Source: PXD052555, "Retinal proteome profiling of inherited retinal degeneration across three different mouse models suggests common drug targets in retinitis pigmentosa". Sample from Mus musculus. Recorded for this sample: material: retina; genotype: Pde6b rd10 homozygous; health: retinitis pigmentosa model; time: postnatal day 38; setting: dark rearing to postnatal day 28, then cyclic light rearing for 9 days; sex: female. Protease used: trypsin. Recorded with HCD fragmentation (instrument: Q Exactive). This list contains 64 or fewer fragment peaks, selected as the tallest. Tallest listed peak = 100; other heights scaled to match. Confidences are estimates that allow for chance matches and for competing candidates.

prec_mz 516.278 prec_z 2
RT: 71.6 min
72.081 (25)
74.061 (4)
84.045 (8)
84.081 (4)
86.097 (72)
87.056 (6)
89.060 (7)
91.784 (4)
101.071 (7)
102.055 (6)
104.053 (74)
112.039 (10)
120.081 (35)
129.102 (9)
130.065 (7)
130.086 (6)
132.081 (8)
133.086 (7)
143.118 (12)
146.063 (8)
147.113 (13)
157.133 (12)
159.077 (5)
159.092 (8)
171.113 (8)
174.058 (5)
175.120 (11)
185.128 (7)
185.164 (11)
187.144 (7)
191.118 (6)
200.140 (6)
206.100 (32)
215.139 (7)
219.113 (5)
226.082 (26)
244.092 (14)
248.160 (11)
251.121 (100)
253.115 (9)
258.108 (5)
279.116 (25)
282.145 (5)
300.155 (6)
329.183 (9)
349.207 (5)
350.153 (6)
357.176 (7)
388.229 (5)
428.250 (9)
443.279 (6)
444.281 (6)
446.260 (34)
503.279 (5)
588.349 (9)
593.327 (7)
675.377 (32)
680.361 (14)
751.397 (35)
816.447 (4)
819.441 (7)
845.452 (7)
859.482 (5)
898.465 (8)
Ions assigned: 72.081 = Imm-V, 86.097 = Imm-L/I, 87.056 = Imm-N, 102.055 = a1, 175.120 = y1, 226.082 = b2-H2O, 244.092 = b2, 329.183 = a3, 357.176 = b3, 388.229 = y3, 588.349 = y5, 675.377 = y6
Proposed peptides:
1. [+42.0106]-SNISSIVNR [99%]
Molecular formula: C42H74N14O16; Explained intensity: 25%; Backbone bonds with an ion: 5 of 8
Probably co-isolated: MFASFPTTK, 2+, precursor 515.26. Ions: 147.113 = y1, 248.160 = y2, 279.116 = b2, 349.207 = y3, 350.153 = b3, 446.260 = y4, 593.327 = y5, 680.361 = y6, 751.397 = y7, 898.465 = y8